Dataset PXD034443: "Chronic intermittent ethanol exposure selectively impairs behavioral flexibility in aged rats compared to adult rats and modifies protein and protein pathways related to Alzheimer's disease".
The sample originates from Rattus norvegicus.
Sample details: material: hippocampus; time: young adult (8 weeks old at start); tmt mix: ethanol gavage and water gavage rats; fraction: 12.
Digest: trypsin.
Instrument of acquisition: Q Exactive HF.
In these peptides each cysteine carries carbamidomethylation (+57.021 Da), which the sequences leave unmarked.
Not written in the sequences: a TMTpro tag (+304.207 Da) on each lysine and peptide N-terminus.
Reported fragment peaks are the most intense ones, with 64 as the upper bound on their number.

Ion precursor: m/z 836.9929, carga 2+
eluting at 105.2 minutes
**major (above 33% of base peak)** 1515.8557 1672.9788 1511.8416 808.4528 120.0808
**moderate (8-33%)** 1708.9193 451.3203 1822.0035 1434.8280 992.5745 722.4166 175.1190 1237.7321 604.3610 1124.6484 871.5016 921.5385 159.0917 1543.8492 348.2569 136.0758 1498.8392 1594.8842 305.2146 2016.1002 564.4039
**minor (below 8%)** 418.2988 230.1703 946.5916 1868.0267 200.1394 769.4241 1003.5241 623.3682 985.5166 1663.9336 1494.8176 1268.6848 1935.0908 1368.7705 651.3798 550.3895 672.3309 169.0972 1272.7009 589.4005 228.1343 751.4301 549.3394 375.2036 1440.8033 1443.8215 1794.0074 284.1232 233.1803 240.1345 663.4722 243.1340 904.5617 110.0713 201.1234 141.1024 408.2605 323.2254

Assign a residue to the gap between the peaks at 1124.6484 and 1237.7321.
The gap is 113.0837, which matches leucine or isoleucine (L/I), residue mass 113.0841.

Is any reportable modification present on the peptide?
Negative.

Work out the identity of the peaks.
175.1190 -> y1, 904.5617 -> y8, 1124.6484 -> y10, 1237.7321 -> y11, 549.3394 -> b2, 769.4241 -> b4, 1003.5241 -> b6, 1272.7009 -> b9, 985.5166 -> b6-H2O, 408.2605 -> a1, 1672.9788 -> precursor, 120.0808 -> F immonium, 136.0758 -> Y immonium, 305.2146 -> tag ion

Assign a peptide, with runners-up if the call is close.
MLGYFSLVGLLR [99%]

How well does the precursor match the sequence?
The calculated m/z is 836.9926, so the error is +0.3 ppm.

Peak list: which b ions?
b2, b4, b6 and b9.